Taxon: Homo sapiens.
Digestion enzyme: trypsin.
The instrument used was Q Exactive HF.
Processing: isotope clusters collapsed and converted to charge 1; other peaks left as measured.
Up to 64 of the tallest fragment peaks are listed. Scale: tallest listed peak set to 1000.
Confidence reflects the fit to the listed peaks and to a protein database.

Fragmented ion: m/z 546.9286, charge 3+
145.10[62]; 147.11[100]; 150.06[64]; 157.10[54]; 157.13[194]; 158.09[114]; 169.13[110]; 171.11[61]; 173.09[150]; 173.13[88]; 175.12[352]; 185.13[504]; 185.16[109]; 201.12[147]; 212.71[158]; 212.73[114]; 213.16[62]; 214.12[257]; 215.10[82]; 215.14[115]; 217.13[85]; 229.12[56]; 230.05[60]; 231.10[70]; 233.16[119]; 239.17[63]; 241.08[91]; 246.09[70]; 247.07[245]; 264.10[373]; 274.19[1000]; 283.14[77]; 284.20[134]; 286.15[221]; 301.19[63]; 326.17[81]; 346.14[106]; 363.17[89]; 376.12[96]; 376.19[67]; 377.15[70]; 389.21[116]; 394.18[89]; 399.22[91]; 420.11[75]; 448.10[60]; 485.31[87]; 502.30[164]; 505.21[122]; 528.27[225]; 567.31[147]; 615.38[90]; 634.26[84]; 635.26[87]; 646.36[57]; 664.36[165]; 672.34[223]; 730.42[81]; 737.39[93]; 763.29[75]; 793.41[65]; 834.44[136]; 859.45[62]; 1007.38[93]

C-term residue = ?
Arginine, symbol R.

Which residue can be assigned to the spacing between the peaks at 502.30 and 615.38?
A residue mass of 113.08, that of leucine or isoleucine (L/I), matches the observed gap of 113.08.

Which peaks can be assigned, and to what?
y1 +R (175.12), y2 +V (274.19), y3 +D (389.21), y4 +L (502.30), y5 +I (615.38), y6 +D (730.42), y7 +E (859.45), b3 +QQH (394.18), y1-NH3 (158.09), b3-NH3 (377.15), b4-NH3 (505.21), b5-NH3 (634.26), b6-NH3 (763.29), b8-NH3 (1007.38)

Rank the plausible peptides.
QQHQEEEDILDVR [almost certain]

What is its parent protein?
G patch domain-containing protein 4 (GPATCH4, Q5T3I0), residues 383 to 395.